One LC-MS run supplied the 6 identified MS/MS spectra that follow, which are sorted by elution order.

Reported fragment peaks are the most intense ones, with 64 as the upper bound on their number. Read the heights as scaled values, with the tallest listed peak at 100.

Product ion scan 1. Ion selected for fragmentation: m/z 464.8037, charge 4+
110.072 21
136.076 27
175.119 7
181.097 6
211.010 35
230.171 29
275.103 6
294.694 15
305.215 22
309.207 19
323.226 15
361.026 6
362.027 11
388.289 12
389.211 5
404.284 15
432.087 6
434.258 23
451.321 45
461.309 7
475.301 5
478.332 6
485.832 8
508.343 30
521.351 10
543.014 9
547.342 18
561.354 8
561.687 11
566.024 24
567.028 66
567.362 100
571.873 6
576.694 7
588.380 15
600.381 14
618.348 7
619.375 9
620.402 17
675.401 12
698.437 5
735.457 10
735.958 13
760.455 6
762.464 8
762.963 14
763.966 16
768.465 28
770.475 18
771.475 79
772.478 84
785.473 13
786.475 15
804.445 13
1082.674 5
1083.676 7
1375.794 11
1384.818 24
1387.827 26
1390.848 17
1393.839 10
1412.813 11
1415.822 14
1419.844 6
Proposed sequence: (+304.21)-VGRPTASK(+304.21)K(+304.21)
Assignment confidence: strong, 90%
Lower-ranked matches: nothing close
Monoisotopic mass: 1855.1825 Da; Explained intensity: 14%; Taxon: Mus musculus
Labelled peaks:
110.072 21 none
136.076 27 none
175.119 7 none
181.097 6 none
211.010 35 none
230.171 29 none
275.103 6 none
294.694 15 none
305.215 22 tag ion
309.207 19 b(3)++
323.226 15 none
361.026 6 none
362.027 11 none
388.289 12 none
389.211 5 none
404.284 15 b(1)+
432.087 6 none
434.258 23 none
451.321 45 y(1)+
461.309 7 b(2)+
475.301 5 none
478.332 6 none
485.832 8 y(3)++
508.343 30 none
521.351 10 y(4)++
543.014 9 none
547.342 18 none
561.354 8 none
561.687 11 none
566.024 24 none
567.028 66 none
567.362 100 none
571.873 6 y(5)++
576.694 7 none
588.380 15 none
600.381 14 b(3)-NH3+
618.348 7 none
619.375 9 none
620.402 17 y(6)++
675.401 12 none
698.437 5 none
735.457 10 none
735.958 13 none
760.455 6 none
762.464 8 none
762.963 14 none
763.966 16 none
768.465 28 none
770.475 18 none
771.475 79 none
772.478 84 none
785.473 13 none
786.475 15 none
804.445 13 none
1082.674 5 none
1083.676 7 none
1375.794 11 none
1384.818 24 none
1387.827 26 none
1390.848 17 none
1393.839 10 none
1412.813 11 none
1415.822 14 none
1419.844 6 none

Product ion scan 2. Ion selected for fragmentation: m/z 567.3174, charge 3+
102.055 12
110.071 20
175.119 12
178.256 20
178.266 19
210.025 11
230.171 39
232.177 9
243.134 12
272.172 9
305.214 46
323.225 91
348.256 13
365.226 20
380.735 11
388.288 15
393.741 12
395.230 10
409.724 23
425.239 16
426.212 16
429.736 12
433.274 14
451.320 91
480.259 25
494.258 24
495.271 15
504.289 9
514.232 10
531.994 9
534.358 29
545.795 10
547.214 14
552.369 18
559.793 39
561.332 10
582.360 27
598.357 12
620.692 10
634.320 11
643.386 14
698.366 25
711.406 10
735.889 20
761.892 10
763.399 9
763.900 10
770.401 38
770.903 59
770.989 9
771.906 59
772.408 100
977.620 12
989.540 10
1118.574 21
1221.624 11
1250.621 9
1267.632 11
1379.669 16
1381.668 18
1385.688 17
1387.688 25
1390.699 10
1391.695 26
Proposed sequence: (+304.21)-RAQEAEEMK(+304.21)
Assignment confidence: very strong, 99%
Lower-ranked matches: nothing close
Monoisotopic mass: 1698.9220 Da; Explained intensity: 22%; Taxon: Mus musculus
Labelled peaks:
102.055 12 E immonium
110.071 20 none
175.119 12 none
178.256 20 none
178.266 19 none
210.025 11 none
230.171 39 none
232.177 9 none
243.134 12 none
272.172 9 none
305.214 46 tag ion
323.225 91 none
348.256 13 none
365.226 20 none
380.735 11 none
388.288 15 none
393.741 12 none
395.230 10 b(4)++
409.724 23 none
425.239 16 none
426.212 16 none
429.736 12 none
433.274 14 none
451.320 91 y(1)+
480.259 25 none
494.258 24 none
495.271 15 b(6)++
504.289 9 none
514.232 10 none
531.994 9 none
534.358 29 none
545.795 10 none
547.214 14 none
552.369 18 none
559.793 39 b(7)++
561.332 10 none
582.360 27 y(2)+
598.357 12 none
620.692 10 none
634.320 11 none
643.386 14 b(3)-NH3+
698.366 25 none
711.406 10 y(3)+
735.889 20 none
761.892 10 none
763.399 9 none
763.900 10 none
770.401 38 none
770.903 59 none
770.989 9 none
771.906 59 none
772.408 100 none
977.620 12 none
989.540 10 b(6)+
1118.574 21 b(7)+
1221.624 11 y(8)-H2O+
1250.621 9 none
1267.632 11 none
1379.669 16 none
1381.668 18 none
1385.688 17 none
1387.688 25 none
1390.699 10 none
1391.695 26 none

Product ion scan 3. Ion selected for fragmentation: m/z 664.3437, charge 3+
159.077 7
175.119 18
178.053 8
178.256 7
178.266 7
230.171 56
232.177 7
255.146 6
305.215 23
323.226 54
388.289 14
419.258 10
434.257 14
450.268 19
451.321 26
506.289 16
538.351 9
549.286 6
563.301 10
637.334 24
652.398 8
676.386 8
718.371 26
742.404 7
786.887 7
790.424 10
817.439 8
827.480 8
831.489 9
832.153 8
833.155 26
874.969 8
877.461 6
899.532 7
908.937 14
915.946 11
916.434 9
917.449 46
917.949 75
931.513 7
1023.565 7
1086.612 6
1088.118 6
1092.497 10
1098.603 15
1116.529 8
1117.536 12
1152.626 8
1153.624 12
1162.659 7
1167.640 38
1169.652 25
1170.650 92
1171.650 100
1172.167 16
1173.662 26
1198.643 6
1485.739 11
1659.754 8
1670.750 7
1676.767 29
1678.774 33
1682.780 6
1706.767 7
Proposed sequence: (+304.21)-NSPDVC(+57.02)DEYK(+304.21)R
Assignment confidence: strong, 90%
Lower-ranked matches: nothing close
Monoisotopic mass: 1990.0075 Da; Explained intensity: 16%; Taxon: Mus musculus
Labelled peaks:
159.077 7 none
175.119 18 y(1)+
178.053 8 none
178.256 7 none
178.266 7 none
230.171 56 none
232.177 7 none
255.146 6 none
305.215 23 tag ion
323.226 54 none
388.289 14 none
419.258 10 b(1)+
434.257 14 none
450.268 19 y(4)++
451.321 26 none
506.289 16 b(2)+
538.351 9 none
549.286 6 none
563.301 10 none
637.334 24 y(7)++
652.398 8 none
676.386 8 none
718.371 26 b(4)+
742.404 7 none
786.887 7 y(10)++
790.424 10 none
817.439 8 b(5)+
827.480 8 none
831.489 9 none
832.153 8 none
833.155 26 none
874.969 8 none
877.461 6 none
899.532 7 y(4)+
908.937 14 none
915.946 11 none
916.434 9 none
917.449 46 none
917.949 75 none
931.513 7 none
1023.565 7 none
1086.612 6 none
1088.118 6 none
1092.497 10 b(7)+
1098.603 15 none
1116.529 8 none
1117.536 12 none
1152.626 8 none
1153.624 12 none
1162.659 7 none
1167.640 38 none
1169.652 25 none
1170.650 92 none
1171.650 100 none
1172.167 16 none
1173.662 26 none
1198.643 6 none
1485.739 11 y(9)+
1659.754 8 none
1670.750 7 none
1676.767 29 none
1678.774 33 none
1682.780 6 none
1706.767 7 none

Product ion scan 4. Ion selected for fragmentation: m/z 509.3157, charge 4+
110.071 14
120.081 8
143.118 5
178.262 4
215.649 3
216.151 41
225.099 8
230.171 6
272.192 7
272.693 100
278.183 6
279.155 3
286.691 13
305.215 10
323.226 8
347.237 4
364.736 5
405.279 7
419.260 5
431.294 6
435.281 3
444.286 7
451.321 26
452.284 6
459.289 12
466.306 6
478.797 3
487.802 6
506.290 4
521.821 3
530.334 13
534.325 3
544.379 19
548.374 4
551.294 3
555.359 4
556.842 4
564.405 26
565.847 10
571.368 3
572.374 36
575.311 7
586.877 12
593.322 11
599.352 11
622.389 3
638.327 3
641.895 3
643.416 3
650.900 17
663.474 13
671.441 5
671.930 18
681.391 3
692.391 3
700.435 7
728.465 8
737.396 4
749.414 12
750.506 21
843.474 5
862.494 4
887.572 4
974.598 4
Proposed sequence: (+304.21)-NSSVGLIQLNRPK(+304.21)
Assignment confidence: very strong, 99%
Lower-ranked matches: nothing close
Monoisotopic mass: 2033.2243 Da; Explained intensity: 22%
Labelled peaks:
110.071 14 none
120.081 8 none
143.118 5 none
178.262 4 none
215.649 3 none
216.151 41 none
225.099 8 none
230.171 6 none
272.192 7 none
272.693 100 none
278.183 6 none
279.155 3 none
286.691 13 none
305.215 10 tag ion
323.226 8 none
347.237 4 none
364.736 5 none
405.279 7 none
419.260 5 b(1)+
431.294 6 none
435.281 3 none
444.286 7 none
451.321 26 y(1)+
452.284 6 none
459.289 12 none
466.306 6 y(5)++
478.797 3 none
487.802 6 none
506.290 4 b(2)+
521.821 3 y(6)-NH3++
530.334 13 y(6)++
534.325 3 none
544.379 19 none
548.374 4 y(2)+
551.294 3 none
555.359 4 none
556.842 4 none
564.405 26 none
565.847 10 none
571.368 3 none
572.374 36 none
575.311 7 b(3)-H2O+
586.877 12 y(7)++
593.322 11 b(3)+
599.352 11 none
622.389 3 none
638.327 3 none
641.895 3 none
643.416 3 y(8)++
650.900 17 none
663.474 13 none
671.441 5 none
671.930 18 y(9)++
681.391 3 none
692.391 3 b(4)+
700.435 7 none
728.465 8 none
737.396 4 none
749.414 12 b(5)+
750.506 21 none
843.474 5 none
862.494 4 b(6)+
887.572 4 none
974.598 4 none

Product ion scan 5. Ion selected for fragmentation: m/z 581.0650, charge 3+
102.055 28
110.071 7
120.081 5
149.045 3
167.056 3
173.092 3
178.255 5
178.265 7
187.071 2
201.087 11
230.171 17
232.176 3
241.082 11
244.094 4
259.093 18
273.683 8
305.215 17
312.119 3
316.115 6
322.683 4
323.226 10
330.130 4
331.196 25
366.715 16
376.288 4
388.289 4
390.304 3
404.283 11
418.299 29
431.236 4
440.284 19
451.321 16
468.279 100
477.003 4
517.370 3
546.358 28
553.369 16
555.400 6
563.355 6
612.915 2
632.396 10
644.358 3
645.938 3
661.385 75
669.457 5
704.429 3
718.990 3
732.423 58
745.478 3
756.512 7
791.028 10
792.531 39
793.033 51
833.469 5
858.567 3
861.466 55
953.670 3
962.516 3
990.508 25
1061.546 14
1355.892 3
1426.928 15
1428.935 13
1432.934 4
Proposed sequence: (+304.21)-VLDILK(+304.21)K(+304.21)
Assignment confidence: strong, 90%
Lower-ranked matches: nothing close
Monoisotopic mass: 1740.1695 Da; Explained intensity: 10%
Labelled peaks:
102.055 28 none
110.071 7 none
120.081 5 none
149.045 3 none
167.056 3 none
173.092 3 none
178.255 5 none
178.265 7 none
187.071 2 none
201.087 11 none
230.171 17 none
232.176 3 none
241.082 11 none
244.094 4 none
259.093 18 none
273.683 8 none
305.215 17 tag ion
312.119 3 none
316.115 6 none
322.683 4 none
323.226 10 none
330.130 4 none
331.196 25 none
366.715 16 none
376.288 4 a(1)+
388.289 4 none
390.304 3 none
404.283 11 b(1)+
418.299 29 none
431.236 4 none
440.284 19 none
451.321 16 y(1)+
468.279 100 none
477.003 4 none
517.370 3 b(2)+
546.358 28 none
553.369 16 none
555.400 6 y(4)++
563.355 6 none
612.915 2 y(5)++
632.396 10 b(3)+
644.358 3 none
645.938 3 b(6)++
661.385 75 none
669.457 5 y(6)++
704.429 3 none
718.990 3 none
732.423 58 none
745.478 3 b(4)+
756.512 7 none
791.028 10 none
792.531 39 none
793.033 51 none
833.469 5 none
858.567 3 b(5)+
861.466 55 none
953.670 3 none
962.516 3 none
990.508 25 none
1061.546 14 none
1355.892 3 none
1426.928 15 none
1428.935 13 none
1432.934 4 none

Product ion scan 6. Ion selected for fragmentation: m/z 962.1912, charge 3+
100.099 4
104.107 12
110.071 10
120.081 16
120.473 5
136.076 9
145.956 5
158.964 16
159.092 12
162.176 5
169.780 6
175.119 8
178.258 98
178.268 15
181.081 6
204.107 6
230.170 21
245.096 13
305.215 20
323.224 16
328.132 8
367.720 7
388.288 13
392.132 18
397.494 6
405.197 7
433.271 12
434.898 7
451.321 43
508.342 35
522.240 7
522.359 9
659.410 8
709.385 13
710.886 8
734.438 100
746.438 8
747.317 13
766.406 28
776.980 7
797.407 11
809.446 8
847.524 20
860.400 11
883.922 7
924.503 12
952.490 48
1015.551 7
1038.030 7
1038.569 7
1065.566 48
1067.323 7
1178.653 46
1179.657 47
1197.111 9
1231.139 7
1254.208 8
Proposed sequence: (+304.21)-QEFGWIIPM(+15.99)M(+15.99)LQNLLPEGK(+304.21)
Assignment confidence: very strong, 99%
Lower-ranked matches: nothing close
Monoisotopic mass: 2883.5524 Da; Explained intensity: 56%; Taxon: Mus musculus
Labelled peaks:
100.099 4 none
104.107 12 none
110.071 10 none
120.081 16 F immonium
120.473 5 none
136.076 9 none
145.956 5 none
158.964 16 none
159.092 12 W immonium
162.176 5 none
169.780 6 none
175.119 8 none
178.258 98 none
178.268 15 none
181.081 6 none
204.107 6 none
230.170 21 none
245.096 13 internal-PM(+15.99)
305.215 20 tag ion
323.224 16 none
328.132 8 none
367.720 7 y(4)++
388.288 13 none
392.132 18 internal-PM(+15.99)M(+15.99)
397.494 6 none
405.197 7 none
433.271 12 b(1)+
434.898 7 none
451.321 43 y(1)+
508.342 35 y(2)+
522.240 7 none
522.359 9 none
659.410 8 none
709.385 13 b(3)+
710.886 8 none
734.438 100 y(4)+
746.438 8 none
747.317 13 internal-PM(+15.99)M(+15.99)LQN
766.406 28 b(4)+
776.980 7 none
797.407 11 none
809.446 8 none
847.524 20 y(5)+
860.400 11 none
883.922 7 none
924.503 12 none
952.490 48 b(5)+
1015.551 7 none
1038.030 7 none
1038.569 7 none
1065.566 48 b(6)+
1067.323 7 none
1178.653 46 b(7)+
1179.657 47 b(7)+ 13C
1197.111 9 none
1231.139 7 none
1254.208 8 none

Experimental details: This sample is of Mus musculus origin. The sample: material: heart. Protease: trypsin. For these measurements the instrument was Orbitrap Fusion Lumos and fragmentation was done by HCD.